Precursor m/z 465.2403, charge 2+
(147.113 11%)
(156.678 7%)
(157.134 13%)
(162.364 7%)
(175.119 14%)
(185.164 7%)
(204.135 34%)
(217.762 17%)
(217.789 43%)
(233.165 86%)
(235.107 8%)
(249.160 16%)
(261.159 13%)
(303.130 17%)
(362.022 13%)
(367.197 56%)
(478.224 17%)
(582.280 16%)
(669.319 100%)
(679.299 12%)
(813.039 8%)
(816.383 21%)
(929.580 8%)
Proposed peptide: LFSSQYGK
Confidence: near certain
Close rivals: nothing close
PTMs: none | Calculated mass: 928.4654 Da | Precursor mass error: +0.7 ppm | Intensity explained: 70% | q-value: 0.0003 | Order taken from the database: S4-Q5
Fragment ions:
y1 147.11
y2 204.14
y3 367.20
y5 582.28
y6 669.32
y7 816.38
b2 261.16
y4-NH3 478.22
a2 233.17
FS internal 235.11
SSQ internal 303.13

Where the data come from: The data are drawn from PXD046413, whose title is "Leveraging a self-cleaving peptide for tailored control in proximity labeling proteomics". The sample was sourced from Homo sapiens. Sample details: material: cells; extract: streptavidin pull-down of biotinylated proteins. Cleavage enzyme: trypsin. The experiment used Q Exactive HF as its mass spectrometer. Fragment m/z values are singly charged equivalents where a charge could be assigned, and as recorded otherwise.